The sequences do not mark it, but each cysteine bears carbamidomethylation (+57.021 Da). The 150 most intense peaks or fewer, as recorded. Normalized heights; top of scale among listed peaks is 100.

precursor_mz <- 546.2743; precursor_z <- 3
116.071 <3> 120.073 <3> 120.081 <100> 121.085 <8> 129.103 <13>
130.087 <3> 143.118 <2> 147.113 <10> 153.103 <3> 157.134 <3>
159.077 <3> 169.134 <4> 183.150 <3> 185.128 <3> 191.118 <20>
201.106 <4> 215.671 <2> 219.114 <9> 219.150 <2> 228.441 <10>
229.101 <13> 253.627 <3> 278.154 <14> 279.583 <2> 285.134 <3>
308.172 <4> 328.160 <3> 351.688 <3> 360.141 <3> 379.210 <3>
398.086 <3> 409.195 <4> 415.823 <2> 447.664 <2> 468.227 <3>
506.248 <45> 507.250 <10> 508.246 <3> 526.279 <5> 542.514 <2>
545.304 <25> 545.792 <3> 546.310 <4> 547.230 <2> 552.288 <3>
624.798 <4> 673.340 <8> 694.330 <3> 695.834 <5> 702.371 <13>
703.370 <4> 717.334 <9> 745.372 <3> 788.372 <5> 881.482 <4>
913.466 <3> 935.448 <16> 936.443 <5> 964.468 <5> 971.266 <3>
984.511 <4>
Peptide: FAGLHFFN[Deamidated]PVPMMK (98%)
Mods: deamidation on N8
Chemical formula: C79H113N17O17S2
Calculated mass: 1635.7942 Da
Precursor error: +4.2 ppm
Share of listed intensity explained: 72%
Bonds covered: 10 of 13
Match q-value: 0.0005
Protein: Hydroxyacyl-coenzyme A dehydrogenase, mitochondrial (Hadh, Q61425)
Residues: 166-179
Organism: Mus musculus
Neutral mass: 1635.801 Da
Order taken from the database: G3-L4, F7-N8, P9-V10
Fragment assignments:
147.113	y1
278.154	y2
409.195	y3
506.248	y4
253.627	y4^2
702.371	y6
351.688	y6^2
964.468	y8
624.798	y10^2
745.372	y13^2
219.114	b2
526.279	b5
673.340	b6
935.448	b8
468.227	b8^2
129.103	y1-18
130.087	y1-17
201.106	b2-18
508.246	b9-17^2
191.118	a2
229.101	int PM
285.134	int HF
308.172	int GLH
360.141	int PMM
379.210	int AGLH
547.230	int HFFN[Deamidated]
120.081	immonium F
121.085	immonium F+i
507.250	y4+i
703.370	y6+i

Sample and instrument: Species: Mus musculus. Proteins extracted in 4% SDS, acetone precipitated, reduced/alkylated, LysC/trypsin digested, SDB-RPS StageTip desalted; Easy nLC 1000 with 50 cm C18 column, 240 min gradient, Q Exactive Plus DDA top10 HCD; MaxQuant LFQ. Experimental condition: material: primary hepatocytes; genotype: liver-specific Cluh knockout. Proteins were digested with trypsin. Precursors were fragmented using HCD.